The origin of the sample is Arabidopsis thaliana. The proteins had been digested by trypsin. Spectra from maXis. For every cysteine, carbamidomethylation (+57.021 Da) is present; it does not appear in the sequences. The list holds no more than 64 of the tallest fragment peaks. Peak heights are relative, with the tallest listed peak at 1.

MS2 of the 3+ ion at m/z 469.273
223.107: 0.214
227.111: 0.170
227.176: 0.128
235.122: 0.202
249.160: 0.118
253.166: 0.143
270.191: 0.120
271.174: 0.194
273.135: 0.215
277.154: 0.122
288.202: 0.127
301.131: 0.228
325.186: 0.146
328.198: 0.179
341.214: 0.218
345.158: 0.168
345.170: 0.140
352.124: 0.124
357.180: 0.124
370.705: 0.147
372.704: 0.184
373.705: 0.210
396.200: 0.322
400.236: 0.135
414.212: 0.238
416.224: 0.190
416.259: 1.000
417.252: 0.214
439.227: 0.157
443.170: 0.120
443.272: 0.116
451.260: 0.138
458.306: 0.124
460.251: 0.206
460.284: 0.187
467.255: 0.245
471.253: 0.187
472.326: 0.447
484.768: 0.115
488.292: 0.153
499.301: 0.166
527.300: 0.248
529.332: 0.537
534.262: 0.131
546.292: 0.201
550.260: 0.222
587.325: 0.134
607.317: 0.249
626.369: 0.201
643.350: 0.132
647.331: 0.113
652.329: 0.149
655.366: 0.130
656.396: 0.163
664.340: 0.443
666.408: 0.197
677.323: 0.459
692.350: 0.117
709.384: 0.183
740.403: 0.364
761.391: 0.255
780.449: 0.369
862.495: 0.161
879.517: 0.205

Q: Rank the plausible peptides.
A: HYLIVNHIGALR
Confidence: 0.99

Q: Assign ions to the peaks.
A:
* 270.191 = y(2)-H2O+
* 271.174 = y(2)-NH3+
* 273.135 = a(2)+
* 288.202 = y(2)+
* 301.131 = b(2)+
* 370.705 = b(6)++
* 396.200 = b(3)-H2O+
* 414.212 = b(3)+
* 416.259 = y(4)+
* 488.292 = y(9)-NH3++
* 499.301 = a(4)+
* 527.300 = b(4)+
* 626.369 = b(5)+
* 666.408 = y(6)+
* 740.403 = b(6)+
* 780.449 = y(7)+
* 862.495 = y(8)-NH3+
* 879.517 = y(8)+

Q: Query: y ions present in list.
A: y2, y4, y6, y7 and y8.